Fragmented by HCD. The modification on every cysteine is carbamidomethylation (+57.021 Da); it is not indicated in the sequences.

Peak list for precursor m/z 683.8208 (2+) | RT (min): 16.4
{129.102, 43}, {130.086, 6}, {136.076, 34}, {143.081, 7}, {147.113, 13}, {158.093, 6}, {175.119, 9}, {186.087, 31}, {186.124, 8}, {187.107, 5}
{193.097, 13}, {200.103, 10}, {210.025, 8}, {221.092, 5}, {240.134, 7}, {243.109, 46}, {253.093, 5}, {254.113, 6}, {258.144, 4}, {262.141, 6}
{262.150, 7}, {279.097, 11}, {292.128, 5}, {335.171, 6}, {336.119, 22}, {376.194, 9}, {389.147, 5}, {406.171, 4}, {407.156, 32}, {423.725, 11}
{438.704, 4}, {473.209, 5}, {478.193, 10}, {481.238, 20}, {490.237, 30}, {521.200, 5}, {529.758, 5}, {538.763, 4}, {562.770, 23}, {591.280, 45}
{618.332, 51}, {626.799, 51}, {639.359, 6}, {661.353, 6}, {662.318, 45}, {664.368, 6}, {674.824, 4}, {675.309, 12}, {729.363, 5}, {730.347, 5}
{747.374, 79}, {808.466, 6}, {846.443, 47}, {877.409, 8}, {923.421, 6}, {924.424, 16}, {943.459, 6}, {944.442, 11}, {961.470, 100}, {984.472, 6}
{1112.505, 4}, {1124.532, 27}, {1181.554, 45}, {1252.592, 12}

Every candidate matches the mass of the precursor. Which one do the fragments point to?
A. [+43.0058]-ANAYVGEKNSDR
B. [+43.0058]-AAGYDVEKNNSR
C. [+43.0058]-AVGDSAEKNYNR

[+43.0058]-AAGYDVEKNNSR, candidate B. The matched b and y ions number 3 for A, 21 for B and 3 for C.

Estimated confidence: confident
Identified fragments:
Y immonium: 136.08
a2: 158.09
y1: 175.12
b2: 186.09
int(GY-CO): 193.10
int(GY): 221.09
int(EK-H2O): 240.13
b3: 243.11
int(EK): 258.14
y2: 262.15
int(YD): 279.10
int(AGY): 292.13
int(GYD): 336.12
y3: 376.19
b4: 406.17
int(AGYD): 407.16
y7++: 423.73
y4-NH3: 473.21
y8++: 481.24
y4: 490.24
b5: 521.20
y9++: 562.77
y10++: 591.28
y5: 618.33
y11++: 626.80
precursor-NH3++: 675.31
y6-H2O: 729.36
y6-NH3: 730.35
y6: 747.37
y7: 846.44
b8: 877.41
y8-H2O: 943.46
y8-NH3: 944.44
y8: 961.47
y9: 1124.53
y10: 1181.55
y11: 1252.59